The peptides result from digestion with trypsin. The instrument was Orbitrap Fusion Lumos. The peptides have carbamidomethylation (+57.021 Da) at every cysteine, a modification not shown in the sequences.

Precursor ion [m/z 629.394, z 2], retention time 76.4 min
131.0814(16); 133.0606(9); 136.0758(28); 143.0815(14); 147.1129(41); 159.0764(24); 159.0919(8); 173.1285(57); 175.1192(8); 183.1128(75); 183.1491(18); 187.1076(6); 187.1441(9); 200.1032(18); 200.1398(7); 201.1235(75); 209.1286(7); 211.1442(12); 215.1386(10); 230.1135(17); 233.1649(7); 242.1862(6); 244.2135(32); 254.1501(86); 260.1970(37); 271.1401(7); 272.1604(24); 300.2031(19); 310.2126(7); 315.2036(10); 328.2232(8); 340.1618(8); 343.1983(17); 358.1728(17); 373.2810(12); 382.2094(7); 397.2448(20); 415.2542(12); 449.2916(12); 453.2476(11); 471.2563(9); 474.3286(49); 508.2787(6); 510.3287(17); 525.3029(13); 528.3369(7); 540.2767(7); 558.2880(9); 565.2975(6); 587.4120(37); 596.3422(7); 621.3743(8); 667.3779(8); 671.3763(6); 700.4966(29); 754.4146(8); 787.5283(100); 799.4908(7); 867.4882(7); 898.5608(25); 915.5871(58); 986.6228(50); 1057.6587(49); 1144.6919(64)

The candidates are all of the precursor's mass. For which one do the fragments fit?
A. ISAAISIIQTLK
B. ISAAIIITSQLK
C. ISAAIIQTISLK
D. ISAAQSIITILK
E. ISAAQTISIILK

Choice D, ISAAQSIITILK. Matched b and y ion counts: 9 for A, 9 for B, 9 for C, 17 for D and 12 for E.

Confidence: high
What each peak is: [(147.1129, "y1"), (260.1970, "y2"), (373.2810, "y3"), (474.3286, "y4"), (587.4120, "y5"), (700.4966, "y6"), (787.5283, "y7"), (915.5871, "y8"), (986.6228, "y9"), (1057.6587, "y10"), (1144.6919, "y11"), (201.1235, "b2"), (272.1604, "b3"), (343.1983, "b4"), (471.2563, "b5"), (558.2880, "b6"), (671.3763, "b7"), (242.1862, "y2-H2O"), (898.5608, "y8-NH3"), (449.2916, "y8-H2O 2+"), (183.1128, "b2-H2O"), (254.1501, "b3-H2O"), (453.2476, "b5-H2O"), (540.2767, "b6-H2O"), (867.4882, "b9-H2O"), (173.1285, "a2"), (315.2036, "a4"), (131.0814, "SA-CO internal"), (143.0815, "AA internal"), (159.0764, "SA internal"), (187.1441, "IT-CO internal"), (200.1032, "AQ internal"), (215.1386, "IT internal"), (230.1135, "SAA internal"), (271.1401, "AAQ internal"), (310.2126, "IIT-H2O internal"), (328.2232, "IIT internal"), (358.1728, "SAAQ internal"), (415.2542, "SIIT internal")]